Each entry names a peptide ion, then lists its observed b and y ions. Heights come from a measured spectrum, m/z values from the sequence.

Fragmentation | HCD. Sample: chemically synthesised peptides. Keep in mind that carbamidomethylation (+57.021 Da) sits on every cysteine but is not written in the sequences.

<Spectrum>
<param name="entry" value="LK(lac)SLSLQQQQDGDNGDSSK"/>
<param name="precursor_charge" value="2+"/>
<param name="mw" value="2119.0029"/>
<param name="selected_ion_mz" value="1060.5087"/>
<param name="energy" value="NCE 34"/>
<x>147.113 234.145 314.207 321.177 401.239 514.324 607.268 779.317 894.344 1150.461 1406.578 1519.662 1606.694 1806.810</x>
<RelativeIntensity>2156 1202 9551 3452 10000 1306 5522 5469 3069 2900 2274 1920 2472 1550</RelativeIntensity>
<ion>"y1" "y2" "b2" "y3" "b3" "b4" "y6" "y8" "y9" "y11" "y13" "y14" "y15" "y17"</ion>
</Spectrum>

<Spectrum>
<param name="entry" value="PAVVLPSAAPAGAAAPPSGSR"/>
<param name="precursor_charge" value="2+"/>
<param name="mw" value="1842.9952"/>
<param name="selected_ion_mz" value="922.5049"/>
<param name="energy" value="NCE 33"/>
<x>169.097 175.119 268.166 367.234 480.318 503.257 519.770 555.289 577.371 600.310 671.347 682.849 735.440 742.384 806.477 813.421 870.443 941.480 1038.533 1109.570 1180.607 1267.639 1364.692 1477.776 1576.844</x>
<RelativeIntensity>2081 356 4092 3611 931 91 59 86 80 1192 234 195 64 152 173 67 193 114 3174 1172 340 427 10000 1235 530</RelativeIntensity>
<ion>"b2" "y1" "b3" "b4" "b5" "y5" "y12^2+" "y13^2+" "b6" "y6" "y7" "y16^2+" "b8" "y8" "b9" "y9" "y10" "y11" "y12" "y13" "y14" "y15" "y16" "y17" "y18"</ion>
</Spectrum>

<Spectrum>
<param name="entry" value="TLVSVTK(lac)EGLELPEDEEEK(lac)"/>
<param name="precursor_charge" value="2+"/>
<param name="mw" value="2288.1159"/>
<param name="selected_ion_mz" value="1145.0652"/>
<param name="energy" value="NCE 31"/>
<x>215.139 314.207 348.177 401.239 477.219 500.308 595.259 601.356 606.262 721.289 801.472 844.891 850.331 895.415 930.514 944.949 947.384 987.536 988.465 1060.468 1094.541 1100.620 1189.511 1229.662 1302.595 1359.616 1488.659 1688.775 1789.823 1888.891 1975.923</x>
<RelativeIntensity>7065 2017 862 3218 317 1663 81 900 1110 1099 597 524 475 375 384 343 10000 1376 2415 4036 46 988 2433 956 1429 5898 3750 2325 2266 535 44</RelativeIntensity>
<ion>"b2" "b3" "y2" "b4" "y3" "b5" "y9^2+" "b6" "y4" "y5" "b7" "y13^2+" "y6" "y14^2+" "b8" "y15^2+" "y7" "b9" "y16^2+" "y8" "y18^2+" "b10" "y9" "b11" "y10" "y11" "y12" "y13" "y14" "y15" "y16"</ion>
</Spectrum>

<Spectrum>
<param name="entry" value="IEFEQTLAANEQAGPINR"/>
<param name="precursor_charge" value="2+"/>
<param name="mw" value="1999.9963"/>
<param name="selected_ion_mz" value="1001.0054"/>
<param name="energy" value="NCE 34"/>
<x>175.119 243.134 289.162 390.202 402.246 499.299 519.245 556.320 627.357 755.416 884.458 998.501 1069.538 1140.576 1253.660 1354.707 1482.766 1611.808 1758.877</x>
<RelativeIntensity>3362 6118 1428 1478 230 1658 620 3770 2896 2964 1774 4373 7354 10000 4731 4028 1541 651 387</RelativeIntensity>
<ion>"y1" "b2" "y2" "b3" "y3" "y4" "b4" "y5" "y6" "y7" "y8" "y9" "y10" "y11" "y12" "y13" "y14" "y15" "y16"</ion>
</Spectrum>

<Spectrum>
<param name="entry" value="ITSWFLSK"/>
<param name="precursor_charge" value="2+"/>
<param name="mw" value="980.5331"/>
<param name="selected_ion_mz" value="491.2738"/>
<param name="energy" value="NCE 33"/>
<x>147.113 215.139 234.145 347.229 494.297 635.319 680.377 767.409 868.456</x>
<RelativeIntensity>2947 3611 5078 5405 6133 497 2551 10000 9805</RelativeIntensity>
<ion>"y1" "b2" "y2" "y3" "y4" "b5" "y5" "y6" "y7"</ion>
</Spectrum>

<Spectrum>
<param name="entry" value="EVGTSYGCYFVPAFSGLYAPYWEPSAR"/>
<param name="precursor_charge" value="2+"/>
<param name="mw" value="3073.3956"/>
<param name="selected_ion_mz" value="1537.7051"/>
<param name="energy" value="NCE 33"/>
<x>175.119 229.118 246.156 333.188 387.187 430.241 559.283 637.283 694.304 745.363 854.335 908.426 1005.479 1017.398 1076.516 1164.467 1239.579 1263.535 1352.663 1409.685 1496.717 1643.785 1714.822 1811.875 1910.944</x>
<RelativeIntensity>1021 302 252 219 188 6157 1068 181 228 714 248 226 7080 572 2864 283 1765 252 372 1186 1921 720 438 10000 935</RelativeIntensity>
<ion>"y1" "b2" "y2" "y3" "b4" "y4" "y5" "b6" "b7" "y6" "b8" "y7" "y8" "b9" "y9" "b10" "y10" "b11" "y11" "y12" "y13" "y14" "y15" "y16" "y17"</ion>
</Spectrum>

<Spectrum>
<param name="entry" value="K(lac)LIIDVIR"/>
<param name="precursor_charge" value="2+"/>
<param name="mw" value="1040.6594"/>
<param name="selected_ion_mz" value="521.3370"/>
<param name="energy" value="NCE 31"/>
<x>175.119 288.203 314.207 387.271 427.292 434.281 502.298 540.376 615.382 655.403 728.466 754.471 841.551 867.555</x>
<RelativeIntensity>1099 359 3330 1516 2146 20 1990 93 4839 120 10000 22 2737 23</RelativeIntensity>
<ion>"y1" "y2" "b2" "y3" "b3" "b7^2+" "y4" "b4" "y5" "b5" "y6" "b6" "y7" "b7"</ion>
</Spectrum>

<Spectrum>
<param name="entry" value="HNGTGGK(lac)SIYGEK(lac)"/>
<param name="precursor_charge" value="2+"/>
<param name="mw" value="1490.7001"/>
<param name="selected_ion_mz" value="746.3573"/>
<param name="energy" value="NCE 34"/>
<x>110.071 252.109 309.131 348.177 362.672 405.198 406.188 410.178 467.200 524.221 544.262 568.261 677.828 681.345 724.337 768.377 811.369 924.453 968.494 1025.515 1082.536 1087.517 1144.538 1183.584 1240.606 1354.649</x>
<RelativeIntensity>10000 7783 715 1385 126 4231 545 516 224 471 159 5547 130 1204 1214 2119 1951 1949 500 955 2432 1652 1857 1110 5747 4878</RelativeIntensity>
<ion>"imm(H)" "b2" "b3" "y2" "b7^2+" "y3" "b8^2+" "b4" "b5" "b6" "b10^2+" "y4" "y12^2+" "y5" "b7" "y6" "b8" "b9" "y7" "y8" "y9" "b10" "b11" "y10" "y11" "y12"</ion>
</Spectrum>

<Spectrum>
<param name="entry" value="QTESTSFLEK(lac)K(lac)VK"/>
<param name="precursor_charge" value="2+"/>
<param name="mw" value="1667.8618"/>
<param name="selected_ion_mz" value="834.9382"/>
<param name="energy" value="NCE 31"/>
<x>147.113 230.114 246.181 359.156 446.188 446.297 518.308 547.236 646.413 655.864 712.351 720.385 761.885 770.909 775.456 888.540 1035.609 1122.641 1223.579 1223.688 1310.720 1423.695 1439.763 1540.810</x>
<RelativeIntensity>10000 6641 2451 4207 1080 7349 608 824 7437 278 421 235 584 226 9917 9863 4314 9292 692 3525 4124 57 3040 1047</RelativeIntensity>
<ion>"y1" "b2" "y2" "b3" "b4" "y3" "y7^2+" "b5" "y4" "y10^2+" "b11^2+" "y11^2+" "b12^2+" "y12^2+" "y5" "y6" "y7" "y8" "b10" "y9" "y10" "b11" "y11" "y12"</ion>
</Spectrum>

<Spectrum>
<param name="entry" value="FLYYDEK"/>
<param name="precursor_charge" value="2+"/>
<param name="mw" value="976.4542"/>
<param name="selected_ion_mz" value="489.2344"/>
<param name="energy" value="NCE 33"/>
<x>147.113 261.160 276.155 391.182 554.246 717.309 830.393</x>
<RelativeIntensity>2588 2527 4966 4507 3735 10000 2500</RelativeIntensity>
<ion>"y1" "b2" "y2" "y3" "y4" "y5" "y6"</ion>
</Spectrum>